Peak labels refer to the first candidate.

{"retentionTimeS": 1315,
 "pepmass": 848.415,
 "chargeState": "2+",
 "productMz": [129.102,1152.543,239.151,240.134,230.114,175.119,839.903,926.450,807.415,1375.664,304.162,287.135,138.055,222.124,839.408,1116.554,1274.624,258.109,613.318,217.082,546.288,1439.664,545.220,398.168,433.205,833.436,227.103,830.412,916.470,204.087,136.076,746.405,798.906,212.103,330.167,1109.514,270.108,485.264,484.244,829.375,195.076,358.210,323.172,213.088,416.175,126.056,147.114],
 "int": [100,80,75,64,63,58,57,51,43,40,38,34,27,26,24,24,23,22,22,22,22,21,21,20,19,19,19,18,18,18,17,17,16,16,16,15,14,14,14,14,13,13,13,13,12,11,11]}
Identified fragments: y1 (175.119), GTA-H2O internal (212.103), GTA internal (230.114), b2-H2O (239.151), b2-NH3 (240.134), y2-NH3 (287.135), y2 (304.162), b3 (358.210), y3-NH3 (416.175), y3 (433.205), ILEE internal (485.264), y4 (546.288), y6 (746.405), y7 (833.436), prec-H2O++ (839.408), prec-NH3++ (839.903), y8-CH4SO (916.470), y9 (1109.514), y10-CH4SO (1116.554), y12-CH4SO (1274.624), y13-CH4SO (1375.664), y13 (1439.664)
Sequence: QKTGTAEM[Oxidation]SSILEER - 99%
PTMs: oxidation on M8; Matched intensity: 52%; Cleavages seen: 9 of 14; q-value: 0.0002; Taxon: Mus musculus; Measured neutral mass: 1694.815 Da; Peptide ends: one end was not made by the enzyme

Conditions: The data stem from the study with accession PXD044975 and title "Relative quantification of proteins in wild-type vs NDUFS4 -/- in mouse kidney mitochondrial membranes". Sample origin: Mus musculus. The protein sample was treated with trypsin for digestion. The spectra come from Q Exactive HF, and fragmentation was by HCD.